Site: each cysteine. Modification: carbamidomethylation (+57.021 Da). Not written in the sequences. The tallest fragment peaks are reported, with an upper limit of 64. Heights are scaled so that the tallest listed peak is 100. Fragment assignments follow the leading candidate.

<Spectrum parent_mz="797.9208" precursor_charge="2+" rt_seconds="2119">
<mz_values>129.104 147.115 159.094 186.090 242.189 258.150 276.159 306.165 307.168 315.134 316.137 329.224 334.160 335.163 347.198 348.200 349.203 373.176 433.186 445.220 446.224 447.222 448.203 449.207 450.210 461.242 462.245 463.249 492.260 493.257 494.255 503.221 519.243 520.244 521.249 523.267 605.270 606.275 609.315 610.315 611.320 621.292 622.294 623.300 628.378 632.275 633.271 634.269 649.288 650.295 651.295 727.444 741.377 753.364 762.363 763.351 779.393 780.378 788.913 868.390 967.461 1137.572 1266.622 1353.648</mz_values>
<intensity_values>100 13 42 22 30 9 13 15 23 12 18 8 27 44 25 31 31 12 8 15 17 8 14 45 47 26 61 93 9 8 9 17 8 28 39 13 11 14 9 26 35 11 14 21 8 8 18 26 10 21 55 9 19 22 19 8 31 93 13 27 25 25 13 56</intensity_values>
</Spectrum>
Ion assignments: y4 = 523.267 | y6 +TE = 753.364 | y7 +D = 868.390 | y8 +V = 967.461 | y10 +GL = 1137.572 | y11 +E = 1266.622 | y12 +S = 1353.648 | y13^2 +K = 741.377 | b2 +LK = 242.189 | b3 +S = 329.224 | b6 +EGL = 628.378 | b7 +V = 727.444 | precursor-H2O^2 = 788.913
Proposed sequence: LKSEGLVDTEGYQR (confidence 0.99)
Chemical formula: C68H111N19O25
Error: +17.0 ppm
Intensity explained: 17%
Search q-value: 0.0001
Protein: Glucose-6-phosphate 1-dehydrogenase (zwf, A0A1D2LZM3)
Protein positions: 132-145
Species: Brochothrix thermosphacta

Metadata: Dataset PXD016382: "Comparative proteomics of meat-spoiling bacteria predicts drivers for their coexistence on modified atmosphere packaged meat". Recorded for this sample: material: bacterial cells; medium: meat simulation medium; time: exponential growth phase. The protease here was trypsin. Fragmentation by HCD; spectra measured on Q Exactive HF-X.